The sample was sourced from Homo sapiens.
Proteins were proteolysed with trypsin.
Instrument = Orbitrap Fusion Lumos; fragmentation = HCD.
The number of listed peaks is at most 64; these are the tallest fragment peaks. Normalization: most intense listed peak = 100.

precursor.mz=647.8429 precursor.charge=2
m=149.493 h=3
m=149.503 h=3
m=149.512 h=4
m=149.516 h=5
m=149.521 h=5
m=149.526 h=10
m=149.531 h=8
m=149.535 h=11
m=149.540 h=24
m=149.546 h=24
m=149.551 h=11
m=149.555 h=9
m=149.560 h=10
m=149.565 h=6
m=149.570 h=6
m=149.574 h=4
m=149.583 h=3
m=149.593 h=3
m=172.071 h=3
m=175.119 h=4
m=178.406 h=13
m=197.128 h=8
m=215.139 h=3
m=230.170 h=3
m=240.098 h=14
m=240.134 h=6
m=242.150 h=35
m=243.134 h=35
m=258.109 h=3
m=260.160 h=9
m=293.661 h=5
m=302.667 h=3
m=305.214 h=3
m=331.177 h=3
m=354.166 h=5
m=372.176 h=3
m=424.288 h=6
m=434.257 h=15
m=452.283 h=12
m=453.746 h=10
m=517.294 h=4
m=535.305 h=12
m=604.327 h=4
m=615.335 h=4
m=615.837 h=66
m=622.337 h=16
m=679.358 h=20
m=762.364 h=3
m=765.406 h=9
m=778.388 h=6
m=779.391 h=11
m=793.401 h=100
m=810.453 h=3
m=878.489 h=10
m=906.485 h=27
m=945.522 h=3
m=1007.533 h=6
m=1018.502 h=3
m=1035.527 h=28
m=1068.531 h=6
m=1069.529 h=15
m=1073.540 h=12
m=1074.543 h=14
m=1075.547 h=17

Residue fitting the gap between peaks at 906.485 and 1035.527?
The gap is 129.042, which matches glutamate (E), residue mass 129.043.

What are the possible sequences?
(+304.21)-ETSGNLEQL, probability 0.99

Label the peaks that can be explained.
{"260.160": "y2", "434.257": "b1", "535.305": "b2", "622.337": "b3", "679.358": "b4", "793.401": "b5", "906.485": "b6", "1035.527": "b7", "242.150": "y2-H2O", "243.134": "y2-NH3", "372.176": "y3-NH3", "517.294": "b2-H2O", "604.327": "b3-H2O", "1018.502": "b7-NH3", "765.406": "a5", "878.489": "a6", "1007.533": "a7", "305.214": "cleaved tag"}

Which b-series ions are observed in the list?
b1, b2, b3, b4, b5, b6 and b7.

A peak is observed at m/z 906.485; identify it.
What appears at m/z 906.485 is b6, namely the first 6 residues (ETSGNL), charge 1+.

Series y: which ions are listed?
y2.

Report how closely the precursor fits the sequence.
Calculated m/z: 647.8441; error: -1.9 ppm.